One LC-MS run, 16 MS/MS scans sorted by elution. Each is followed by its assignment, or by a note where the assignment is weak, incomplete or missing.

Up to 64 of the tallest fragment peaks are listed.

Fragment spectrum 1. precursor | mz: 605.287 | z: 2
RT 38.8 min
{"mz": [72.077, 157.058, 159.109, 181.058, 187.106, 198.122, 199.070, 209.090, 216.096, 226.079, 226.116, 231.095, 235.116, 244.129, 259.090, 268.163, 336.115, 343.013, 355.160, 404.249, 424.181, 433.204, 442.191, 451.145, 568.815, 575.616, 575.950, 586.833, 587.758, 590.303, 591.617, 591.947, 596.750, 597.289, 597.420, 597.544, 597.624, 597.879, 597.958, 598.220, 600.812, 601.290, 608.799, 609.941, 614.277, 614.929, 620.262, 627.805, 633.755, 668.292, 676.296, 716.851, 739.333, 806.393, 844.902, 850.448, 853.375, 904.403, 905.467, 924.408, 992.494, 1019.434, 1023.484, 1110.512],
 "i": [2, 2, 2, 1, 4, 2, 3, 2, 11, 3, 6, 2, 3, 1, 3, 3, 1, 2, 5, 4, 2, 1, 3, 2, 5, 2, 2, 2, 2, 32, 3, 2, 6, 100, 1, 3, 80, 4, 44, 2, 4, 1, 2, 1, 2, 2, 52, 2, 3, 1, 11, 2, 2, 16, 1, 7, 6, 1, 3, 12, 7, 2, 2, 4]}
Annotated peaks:
668.292 → y5
739.333 → y6 +A
853.375 → y7 +N
924.408 → y8 +A
1023.484 → y9 +V
1110.512 → y10 +S
187.106 → b2 +VS
244.129 → y2-H2O
268.163 → b3-H2O
Possible sequences:
1. VSVANAENYDK [high]
Formula: C51H80N14O20; Backbone bonds with an ion: 6 of 10

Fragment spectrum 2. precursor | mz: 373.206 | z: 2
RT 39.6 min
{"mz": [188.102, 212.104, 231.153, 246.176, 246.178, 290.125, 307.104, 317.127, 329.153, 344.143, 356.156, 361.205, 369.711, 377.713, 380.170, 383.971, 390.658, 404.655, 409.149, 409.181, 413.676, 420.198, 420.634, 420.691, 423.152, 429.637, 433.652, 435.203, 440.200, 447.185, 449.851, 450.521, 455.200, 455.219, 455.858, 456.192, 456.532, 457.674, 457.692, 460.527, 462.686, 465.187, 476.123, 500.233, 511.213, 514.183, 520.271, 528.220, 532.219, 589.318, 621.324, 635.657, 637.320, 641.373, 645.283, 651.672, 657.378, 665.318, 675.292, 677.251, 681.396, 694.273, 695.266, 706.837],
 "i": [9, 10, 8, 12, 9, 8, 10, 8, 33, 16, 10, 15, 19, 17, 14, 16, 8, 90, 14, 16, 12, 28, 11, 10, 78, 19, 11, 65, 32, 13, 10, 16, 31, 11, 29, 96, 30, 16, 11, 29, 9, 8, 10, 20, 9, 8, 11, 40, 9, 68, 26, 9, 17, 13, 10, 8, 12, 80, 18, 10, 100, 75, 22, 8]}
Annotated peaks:
246.178 → y2 +VK
361.205 → y3 +D
589.318 → y5 +DI
500.233 → b5
Possible sequences:
1. GVDIDVK [high]
Formula: C32H56N8O12; Backbone bonds with an ion: 3 of 6

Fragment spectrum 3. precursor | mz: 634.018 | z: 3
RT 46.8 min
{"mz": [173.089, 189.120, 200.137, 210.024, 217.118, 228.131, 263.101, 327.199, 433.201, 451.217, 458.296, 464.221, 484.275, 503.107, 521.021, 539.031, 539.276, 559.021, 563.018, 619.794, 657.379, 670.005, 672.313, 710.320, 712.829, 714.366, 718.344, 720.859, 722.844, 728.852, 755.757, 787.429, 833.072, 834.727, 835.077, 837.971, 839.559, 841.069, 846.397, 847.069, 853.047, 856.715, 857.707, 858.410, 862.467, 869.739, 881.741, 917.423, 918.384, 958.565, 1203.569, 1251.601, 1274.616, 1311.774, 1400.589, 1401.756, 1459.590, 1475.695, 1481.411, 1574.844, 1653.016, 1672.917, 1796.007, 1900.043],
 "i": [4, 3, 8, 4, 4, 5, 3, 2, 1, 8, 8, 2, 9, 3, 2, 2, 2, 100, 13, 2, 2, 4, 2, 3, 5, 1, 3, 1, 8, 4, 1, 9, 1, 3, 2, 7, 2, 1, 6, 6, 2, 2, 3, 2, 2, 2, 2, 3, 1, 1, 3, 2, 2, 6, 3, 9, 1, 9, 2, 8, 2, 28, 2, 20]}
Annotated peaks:
958.565 → y9
1401.756 → y14
787.429 → y16++ +TA
1672.917 → y17 +V
228.131 → b2 +NI
327.199 → b3 +V
484.275 → y4-NH3
200.137 → a2
1900.043 → precursor
Possible sequences:
1. NIVTAPTSASGSVTIEKPK [low]

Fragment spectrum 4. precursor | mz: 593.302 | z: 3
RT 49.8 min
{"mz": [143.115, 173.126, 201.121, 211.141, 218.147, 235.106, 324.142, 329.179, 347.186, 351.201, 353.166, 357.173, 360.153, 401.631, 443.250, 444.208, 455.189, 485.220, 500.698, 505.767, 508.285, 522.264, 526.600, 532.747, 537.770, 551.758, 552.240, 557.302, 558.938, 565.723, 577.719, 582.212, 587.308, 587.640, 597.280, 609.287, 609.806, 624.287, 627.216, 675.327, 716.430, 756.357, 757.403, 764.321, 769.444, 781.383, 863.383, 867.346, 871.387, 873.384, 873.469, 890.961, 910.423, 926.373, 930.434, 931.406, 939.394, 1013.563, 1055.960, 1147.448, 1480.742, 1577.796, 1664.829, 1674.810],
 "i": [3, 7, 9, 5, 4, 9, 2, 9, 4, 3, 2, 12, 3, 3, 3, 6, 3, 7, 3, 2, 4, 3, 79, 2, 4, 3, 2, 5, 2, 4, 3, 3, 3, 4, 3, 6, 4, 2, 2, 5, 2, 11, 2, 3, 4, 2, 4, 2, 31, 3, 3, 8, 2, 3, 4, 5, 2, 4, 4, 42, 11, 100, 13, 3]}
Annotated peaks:
873.469 → y8
505.767 → y9++ +H
1480.742 → y13
1577.796 → y14 +P
526.600 → y14+++
1664.829 → y15 +S
201.121 → b2 +LS
587.308 → precursor-H2O+++
455.189 → internal-PNEN
587.640 → precursor-H2O+++ M+1
Possible sequences:
1. LSPNENIHEIGDQIAK [high]
Formula: C76H124N22O27; Backbone bonds with an ion: 5 of 15

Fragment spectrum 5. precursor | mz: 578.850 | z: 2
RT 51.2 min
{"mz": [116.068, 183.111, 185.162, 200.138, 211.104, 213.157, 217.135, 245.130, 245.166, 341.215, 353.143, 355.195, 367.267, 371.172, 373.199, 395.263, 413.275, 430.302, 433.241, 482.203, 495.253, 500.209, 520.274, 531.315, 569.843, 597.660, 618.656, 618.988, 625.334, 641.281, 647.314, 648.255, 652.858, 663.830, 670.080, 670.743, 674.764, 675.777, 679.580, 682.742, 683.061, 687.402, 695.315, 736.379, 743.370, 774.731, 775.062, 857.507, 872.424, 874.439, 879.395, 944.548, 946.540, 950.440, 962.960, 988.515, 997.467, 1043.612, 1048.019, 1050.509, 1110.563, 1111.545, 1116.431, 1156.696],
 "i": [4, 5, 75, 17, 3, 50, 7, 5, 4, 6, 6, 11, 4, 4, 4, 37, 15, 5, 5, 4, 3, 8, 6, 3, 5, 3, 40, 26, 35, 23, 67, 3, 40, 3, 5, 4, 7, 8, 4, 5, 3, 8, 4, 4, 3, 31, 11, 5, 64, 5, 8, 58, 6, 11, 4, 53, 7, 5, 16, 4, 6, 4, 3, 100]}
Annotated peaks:
531.315 → y5
687.402 → y7 +GV
857.507 → y9 +GL
944.548 → y10 +S
1043.612 → y11 +V
213.157 → b2 +IV
185.162 → a2
569.843 → precursor-H2O++
1156.696 → precursor
Possible sequences:
1. IVSGLGVISSPK [high]
Formula: C52H93N13O16; Backbone bonds with an ion: 5 of 11

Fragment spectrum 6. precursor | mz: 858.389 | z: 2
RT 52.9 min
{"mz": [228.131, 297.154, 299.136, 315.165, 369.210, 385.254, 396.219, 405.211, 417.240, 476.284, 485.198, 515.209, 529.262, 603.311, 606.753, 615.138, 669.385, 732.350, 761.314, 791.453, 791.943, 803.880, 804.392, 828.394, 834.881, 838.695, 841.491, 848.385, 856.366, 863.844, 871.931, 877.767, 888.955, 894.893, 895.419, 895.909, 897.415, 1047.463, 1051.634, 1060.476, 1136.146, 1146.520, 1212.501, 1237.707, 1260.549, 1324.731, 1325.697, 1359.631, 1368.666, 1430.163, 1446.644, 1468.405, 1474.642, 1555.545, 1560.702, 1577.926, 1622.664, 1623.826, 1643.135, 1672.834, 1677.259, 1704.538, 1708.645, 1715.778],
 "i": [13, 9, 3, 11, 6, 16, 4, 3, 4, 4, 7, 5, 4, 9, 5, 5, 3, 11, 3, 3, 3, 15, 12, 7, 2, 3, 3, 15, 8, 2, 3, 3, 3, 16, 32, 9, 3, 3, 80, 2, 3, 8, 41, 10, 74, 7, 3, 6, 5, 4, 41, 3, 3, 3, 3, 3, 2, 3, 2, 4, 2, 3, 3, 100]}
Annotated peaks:
1212.501 → y11
606.753 → y11++
1474.642 → y13 +YV
405.211 → b4
1715.778 → precursor
Possible sequences:
1. AGIYVPGSC[Carbamidomethyl]SASFEDR [low]

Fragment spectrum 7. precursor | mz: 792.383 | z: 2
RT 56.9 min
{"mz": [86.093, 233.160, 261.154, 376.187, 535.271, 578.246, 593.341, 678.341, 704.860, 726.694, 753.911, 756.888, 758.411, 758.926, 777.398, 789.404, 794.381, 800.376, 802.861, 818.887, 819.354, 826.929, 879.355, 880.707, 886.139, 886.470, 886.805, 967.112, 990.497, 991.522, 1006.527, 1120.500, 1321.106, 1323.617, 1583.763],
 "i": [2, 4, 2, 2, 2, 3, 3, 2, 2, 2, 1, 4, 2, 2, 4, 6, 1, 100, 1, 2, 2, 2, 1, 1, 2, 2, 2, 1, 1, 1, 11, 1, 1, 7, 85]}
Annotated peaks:
1006.527 → y9
1323.617 → y12 +DSD
376.187 → b3 +LFD
578.246 → b5 +SD
819.354 → b8 +PSG
1583.763 → precursor
Possible sequences:
1. LFDSDPSGVINEYK [high]
Formula: C71H106N16O25; Backbone bonds with an ion: 4 of 13

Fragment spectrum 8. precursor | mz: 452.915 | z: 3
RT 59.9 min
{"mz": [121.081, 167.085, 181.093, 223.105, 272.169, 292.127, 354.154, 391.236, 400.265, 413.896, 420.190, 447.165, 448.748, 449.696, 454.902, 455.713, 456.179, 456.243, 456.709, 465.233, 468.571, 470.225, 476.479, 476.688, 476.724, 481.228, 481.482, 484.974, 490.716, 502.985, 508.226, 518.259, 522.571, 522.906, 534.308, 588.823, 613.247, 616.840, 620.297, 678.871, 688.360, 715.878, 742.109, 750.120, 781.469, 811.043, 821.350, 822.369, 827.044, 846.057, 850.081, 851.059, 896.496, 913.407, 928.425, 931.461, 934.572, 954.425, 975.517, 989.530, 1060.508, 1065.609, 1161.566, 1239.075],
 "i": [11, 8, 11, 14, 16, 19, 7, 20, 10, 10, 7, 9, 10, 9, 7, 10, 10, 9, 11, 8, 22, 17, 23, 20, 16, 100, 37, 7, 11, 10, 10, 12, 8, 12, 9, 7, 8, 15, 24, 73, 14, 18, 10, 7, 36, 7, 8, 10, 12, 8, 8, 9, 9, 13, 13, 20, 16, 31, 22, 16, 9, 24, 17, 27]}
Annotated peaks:
934.572 → y8
1065.609 → y9 +M
292.127 → b2 +YQ
588.823 → y10-NH3++
678.871 → precursor++
Possible sequences:
1. YQMPVIHLIDK [low]

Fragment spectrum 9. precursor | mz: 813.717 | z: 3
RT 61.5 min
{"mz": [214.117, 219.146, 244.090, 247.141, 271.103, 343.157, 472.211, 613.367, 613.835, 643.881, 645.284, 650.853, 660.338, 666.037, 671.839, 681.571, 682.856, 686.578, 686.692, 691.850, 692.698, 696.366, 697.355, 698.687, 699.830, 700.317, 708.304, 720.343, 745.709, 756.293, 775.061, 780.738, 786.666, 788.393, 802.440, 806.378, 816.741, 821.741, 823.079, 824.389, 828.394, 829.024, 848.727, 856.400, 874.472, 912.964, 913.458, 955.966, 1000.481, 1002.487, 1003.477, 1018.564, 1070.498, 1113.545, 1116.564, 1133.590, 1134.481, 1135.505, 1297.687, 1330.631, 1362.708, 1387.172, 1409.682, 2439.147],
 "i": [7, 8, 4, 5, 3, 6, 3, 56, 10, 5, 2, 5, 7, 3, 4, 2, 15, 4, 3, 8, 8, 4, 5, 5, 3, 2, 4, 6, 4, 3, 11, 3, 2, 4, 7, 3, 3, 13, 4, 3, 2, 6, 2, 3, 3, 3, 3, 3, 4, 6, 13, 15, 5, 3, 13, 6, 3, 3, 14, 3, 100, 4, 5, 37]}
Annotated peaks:
682.856 → y12++
955.966 → y17++
1070.498 → y19++ +DN
2439.147 → precursor
Possible sequences:
1. EAVDNSLDAC[Carbamidomethyl]EEHGILPDLDVK [low]
2. NSLDFVYYGMVNLESGRMSTR [very low]

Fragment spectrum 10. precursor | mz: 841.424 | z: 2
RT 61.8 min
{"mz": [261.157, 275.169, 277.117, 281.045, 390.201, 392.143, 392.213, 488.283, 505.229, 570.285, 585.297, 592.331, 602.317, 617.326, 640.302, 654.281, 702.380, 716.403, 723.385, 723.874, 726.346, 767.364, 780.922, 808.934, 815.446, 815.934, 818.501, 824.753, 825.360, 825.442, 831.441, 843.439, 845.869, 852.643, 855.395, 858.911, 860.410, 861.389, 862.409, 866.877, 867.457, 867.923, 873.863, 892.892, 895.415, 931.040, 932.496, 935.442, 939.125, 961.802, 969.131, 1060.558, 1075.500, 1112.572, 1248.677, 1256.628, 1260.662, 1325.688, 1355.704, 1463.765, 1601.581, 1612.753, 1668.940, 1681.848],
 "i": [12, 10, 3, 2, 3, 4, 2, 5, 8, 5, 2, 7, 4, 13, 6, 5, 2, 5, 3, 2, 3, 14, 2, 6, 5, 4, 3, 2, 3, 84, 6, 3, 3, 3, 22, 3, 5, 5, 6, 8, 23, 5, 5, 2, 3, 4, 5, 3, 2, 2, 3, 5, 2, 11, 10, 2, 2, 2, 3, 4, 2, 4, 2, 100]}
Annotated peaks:
602.317 → y6
1112.572 → y10
1325.688 → y12 +NV
570.285 → b5
585.297 → y6-NH3
831.441 → y8-NH3
1681.848 → precursor
Possible sequences:
1. ENINVYTVFPDSGVK [low]

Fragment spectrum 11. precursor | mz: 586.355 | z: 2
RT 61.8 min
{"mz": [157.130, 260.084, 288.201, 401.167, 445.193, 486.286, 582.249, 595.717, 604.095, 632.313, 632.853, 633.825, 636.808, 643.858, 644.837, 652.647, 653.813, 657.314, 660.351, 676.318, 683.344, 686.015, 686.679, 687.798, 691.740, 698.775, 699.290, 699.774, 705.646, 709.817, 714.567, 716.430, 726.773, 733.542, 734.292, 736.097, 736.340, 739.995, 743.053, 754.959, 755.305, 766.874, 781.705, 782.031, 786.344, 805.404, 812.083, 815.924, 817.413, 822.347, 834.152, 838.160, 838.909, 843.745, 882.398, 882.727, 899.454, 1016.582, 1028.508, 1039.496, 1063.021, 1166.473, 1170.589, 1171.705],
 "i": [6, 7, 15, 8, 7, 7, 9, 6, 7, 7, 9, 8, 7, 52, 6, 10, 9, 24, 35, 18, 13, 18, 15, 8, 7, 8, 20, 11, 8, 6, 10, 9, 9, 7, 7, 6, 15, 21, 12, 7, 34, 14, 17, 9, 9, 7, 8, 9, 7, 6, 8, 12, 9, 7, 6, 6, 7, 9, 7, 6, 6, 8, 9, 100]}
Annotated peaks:
288.201 → y2 +IR
716.430 → y6
1171.705 → precursor
Possible sequences:
1. KDLVSILDIR [low]

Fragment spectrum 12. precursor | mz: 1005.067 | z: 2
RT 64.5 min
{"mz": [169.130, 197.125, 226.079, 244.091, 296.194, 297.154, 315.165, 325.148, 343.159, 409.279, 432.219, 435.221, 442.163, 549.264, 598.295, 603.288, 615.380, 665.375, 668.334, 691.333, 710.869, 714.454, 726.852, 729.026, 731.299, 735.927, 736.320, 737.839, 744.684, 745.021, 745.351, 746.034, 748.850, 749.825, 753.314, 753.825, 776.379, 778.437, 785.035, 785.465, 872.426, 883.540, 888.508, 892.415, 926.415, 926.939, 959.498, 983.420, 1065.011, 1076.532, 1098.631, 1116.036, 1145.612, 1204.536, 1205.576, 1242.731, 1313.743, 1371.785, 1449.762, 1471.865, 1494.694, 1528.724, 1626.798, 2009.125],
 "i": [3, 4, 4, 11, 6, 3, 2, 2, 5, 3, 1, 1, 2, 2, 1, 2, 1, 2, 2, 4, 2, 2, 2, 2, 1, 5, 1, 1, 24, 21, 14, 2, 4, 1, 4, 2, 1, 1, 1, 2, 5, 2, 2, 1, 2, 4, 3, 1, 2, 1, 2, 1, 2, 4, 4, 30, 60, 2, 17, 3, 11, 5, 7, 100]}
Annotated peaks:
615.380 → y5
1145.612 → y10
1371.785 → y12 +II
735.927 → y13++ +V
785.465 → y14++ +V
883.540 → y16++ +VP
244.091 → b2 +EN
343.159 → b3 +V
226.079 → b2-H2O
325.148 → b3-H2O
315.165 → a3
2009.125 → precursor
Possible sequences:
1. ENVPVVIITADKDLNQIK [high]
Formula: C89H153N23O29; Backbone bonds with an ion: 7 of 17

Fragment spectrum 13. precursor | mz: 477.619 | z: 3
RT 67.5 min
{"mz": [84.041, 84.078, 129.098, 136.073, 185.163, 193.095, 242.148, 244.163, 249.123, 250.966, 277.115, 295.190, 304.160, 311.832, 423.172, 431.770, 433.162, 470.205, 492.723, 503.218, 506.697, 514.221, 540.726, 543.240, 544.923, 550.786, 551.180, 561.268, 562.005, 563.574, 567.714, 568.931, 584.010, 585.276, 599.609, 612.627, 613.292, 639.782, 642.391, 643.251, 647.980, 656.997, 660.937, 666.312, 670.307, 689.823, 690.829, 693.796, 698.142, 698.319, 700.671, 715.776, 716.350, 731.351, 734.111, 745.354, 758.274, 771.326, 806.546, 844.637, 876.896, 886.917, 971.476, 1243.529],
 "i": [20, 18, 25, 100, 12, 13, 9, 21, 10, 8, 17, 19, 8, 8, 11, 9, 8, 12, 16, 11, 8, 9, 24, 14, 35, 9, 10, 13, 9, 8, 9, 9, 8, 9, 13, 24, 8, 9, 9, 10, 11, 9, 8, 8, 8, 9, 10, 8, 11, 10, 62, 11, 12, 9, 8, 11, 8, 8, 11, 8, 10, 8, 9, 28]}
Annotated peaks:
244.163 → y2 +PK
642.391 → y11++
277.115 → b2 +FE
745.354 → b6-NH3
249.123 → a2
Possible sequences:
1. FEILQMAILKPK [high]
Formula: C68H115N15O16S; Backbone bonds with an ion: 3 of 11

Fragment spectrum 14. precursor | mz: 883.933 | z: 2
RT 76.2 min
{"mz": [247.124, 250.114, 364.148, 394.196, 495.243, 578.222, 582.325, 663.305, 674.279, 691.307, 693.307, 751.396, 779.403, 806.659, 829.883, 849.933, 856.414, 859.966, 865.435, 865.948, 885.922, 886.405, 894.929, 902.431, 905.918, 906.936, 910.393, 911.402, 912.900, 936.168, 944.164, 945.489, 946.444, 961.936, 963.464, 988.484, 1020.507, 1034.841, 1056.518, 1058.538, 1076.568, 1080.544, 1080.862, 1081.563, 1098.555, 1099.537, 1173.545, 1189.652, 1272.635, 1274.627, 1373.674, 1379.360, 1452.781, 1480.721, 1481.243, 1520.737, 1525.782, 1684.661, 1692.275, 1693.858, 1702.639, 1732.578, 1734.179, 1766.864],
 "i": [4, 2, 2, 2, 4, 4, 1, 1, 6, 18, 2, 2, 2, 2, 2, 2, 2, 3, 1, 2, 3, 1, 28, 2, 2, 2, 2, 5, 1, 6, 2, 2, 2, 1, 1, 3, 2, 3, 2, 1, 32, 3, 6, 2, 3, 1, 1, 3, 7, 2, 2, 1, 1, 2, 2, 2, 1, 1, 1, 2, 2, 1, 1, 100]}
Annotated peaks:
394.196 → y3 +FDL
495.243 → y4 +T
779.403 → y7 +QGV
1076.568 → y10 +PLS
1189.652 → y11 +L
578.222 → b5
691.307 → b6 +L
988.484 → b9 +PLS
1173.545 → b11 +QG
1272.635 → b12 +V
1373.674 → b13 +T
1520.737 → b14 +F
1058.538 → y10-H2O
674.279 → b6-NH3
250.114 → a2
1766.864 → precursor
364.148 → internal-TFD
582.325 → internal-PLSQGV
Possible sequences:
1. NYGNELPLSQGVTFDL [high]
Formula: C79H119N19O27; Backbone bonds with an ion: 7 of 15

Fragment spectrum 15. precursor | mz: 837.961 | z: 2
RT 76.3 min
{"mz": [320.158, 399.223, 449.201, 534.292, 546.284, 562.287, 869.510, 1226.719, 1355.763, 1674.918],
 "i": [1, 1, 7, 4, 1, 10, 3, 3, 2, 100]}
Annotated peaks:
546.284 → y5
869.510 → y8 +PII
1226.719 → y11 +IPF
1355.763 → y12 +E
320.158 → b3 +YGV
449.201 → b4 +E
562.287 → b5 +I
534.292 → a5
1674.918 → precursor
399.223 → internal-GVEI
Possible sequences:
1. YGVEIPFPIIADVNK [high]
Formula: C80H123N17O22; Backbone bonds with an ion: 5 of 14

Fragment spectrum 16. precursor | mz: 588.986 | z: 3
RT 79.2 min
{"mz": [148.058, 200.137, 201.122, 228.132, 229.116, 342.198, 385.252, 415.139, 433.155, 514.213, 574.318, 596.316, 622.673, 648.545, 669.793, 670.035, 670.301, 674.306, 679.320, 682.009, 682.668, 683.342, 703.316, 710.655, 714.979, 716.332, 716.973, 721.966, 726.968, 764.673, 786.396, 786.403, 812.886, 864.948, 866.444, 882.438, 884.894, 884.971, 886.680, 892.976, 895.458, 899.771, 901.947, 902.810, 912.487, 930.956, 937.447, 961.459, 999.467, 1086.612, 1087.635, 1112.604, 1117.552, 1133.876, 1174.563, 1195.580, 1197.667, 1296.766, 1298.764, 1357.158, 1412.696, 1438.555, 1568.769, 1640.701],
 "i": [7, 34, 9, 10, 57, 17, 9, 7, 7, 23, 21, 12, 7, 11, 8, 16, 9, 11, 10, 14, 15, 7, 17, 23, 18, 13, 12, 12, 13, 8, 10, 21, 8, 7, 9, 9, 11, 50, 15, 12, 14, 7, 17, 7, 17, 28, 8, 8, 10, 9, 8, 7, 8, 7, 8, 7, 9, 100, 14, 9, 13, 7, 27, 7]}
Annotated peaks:
786.403 → y6
1197.667 → y10
229.116 → b2 +EV
342.198 → b3 +I
201.122 → a2
Possible sequences:
1. EVIPELNAIYTFVEK [high]
Formula: C83H129N17O25; Backbone bonds with an ion: 4 of 14

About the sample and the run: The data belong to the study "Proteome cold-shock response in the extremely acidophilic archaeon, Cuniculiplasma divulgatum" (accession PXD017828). The biological source of the sample is Cuniculiplasma divulgatum. Cells bead-beaten in ammonium bicarbonate with protease inhibitors; RapiGest denaturation, DTT/iodoacetamide, overnight trypsin digestion; glycophosphorylase B standard spiked; nanoACQUITY UPLC with SYNAPT G2-Si label-free quantification. The protease here was trypsin.